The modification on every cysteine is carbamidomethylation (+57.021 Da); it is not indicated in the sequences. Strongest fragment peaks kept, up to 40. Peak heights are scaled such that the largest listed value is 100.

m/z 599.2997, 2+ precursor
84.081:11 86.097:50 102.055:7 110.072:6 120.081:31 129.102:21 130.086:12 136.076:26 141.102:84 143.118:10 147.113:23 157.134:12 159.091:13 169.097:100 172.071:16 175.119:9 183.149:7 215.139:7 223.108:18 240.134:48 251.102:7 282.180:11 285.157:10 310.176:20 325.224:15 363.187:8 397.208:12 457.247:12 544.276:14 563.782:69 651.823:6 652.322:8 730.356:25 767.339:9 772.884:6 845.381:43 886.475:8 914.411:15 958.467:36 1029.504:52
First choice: APAIDWSFYK, very high, 99%
Mods: none
Intensity explained: 79%
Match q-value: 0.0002
Protein match: ATP synthase subunit d, mitochondrial (PSYICH_LOCUS6147, A0A9P0CL57)
Residues: 49-58
Precursor neutral mass: 1196.585 Da
Assignments: 147.113 y1, 310.176 y2, 457.247 y3, 544.276 y4, 730.356 y5, 845.381 y6, 958.467 y7, 1029.504 y8, 563.782 y9^2, 169.097 b2, 240.134 b3, 129.102 y1-H2O, 130.086 y1-NH3, 141.102 a2, 282.180 PAI internal, 397.208 PAID internal, 84.081 imm. K-NH3, 86.097 imm. L/I, 120.081 imm. F, 136.076 imm. Y, 159.091 imm. W

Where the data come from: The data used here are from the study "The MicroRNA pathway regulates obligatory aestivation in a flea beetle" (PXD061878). The sample is from Psylliodes chrysocephalus. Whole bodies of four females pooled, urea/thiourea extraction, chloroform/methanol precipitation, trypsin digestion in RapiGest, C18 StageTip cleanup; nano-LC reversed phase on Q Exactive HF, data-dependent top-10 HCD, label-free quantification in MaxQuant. Cleaved with trypsin. The data were collected using HCD fragmentation.